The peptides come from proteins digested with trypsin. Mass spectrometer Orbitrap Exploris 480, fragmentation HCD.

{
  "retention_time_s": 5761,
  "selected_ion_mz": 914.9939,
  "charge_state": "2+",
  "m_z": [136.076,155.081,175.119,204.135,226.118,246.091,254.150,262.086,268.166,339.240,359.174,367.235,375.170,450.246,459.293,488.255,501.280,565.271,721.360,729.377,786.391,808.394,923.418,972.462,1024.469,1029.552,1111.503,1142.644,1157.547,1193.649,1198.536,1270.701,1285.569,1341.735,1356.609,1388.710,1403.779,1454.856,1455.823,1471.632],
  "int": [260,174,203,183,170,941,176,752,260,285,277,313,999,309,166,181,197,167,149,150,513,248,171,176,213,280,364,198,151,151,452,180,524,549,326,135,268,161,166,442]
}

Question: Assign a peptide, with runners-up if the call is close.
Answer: M(ox)NLIAQLEAEQIAALGK
Reliability: secure
Alternatives: nothing close

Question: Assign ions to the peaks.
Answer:
mz,ion
204.135,y2
262.086,b2
375.170,b3
459.293,y5
488.255,b4
1029.552,y10
1142.644,y11
1270.701,y12
1341.735,y13
Likely co-fragmented peptide: MNIDASSSTDSGVDFGAR (2+), giving y1 175.119, b2 246.091, b3 359.174, y4 450.246, y5 565.271, y7 721.360, y8 808.394, y9 923.418, y10 1024.469, y11 1111.503, y12 1198.536, y13 1285.569, y14 1356.609, y15 1471.632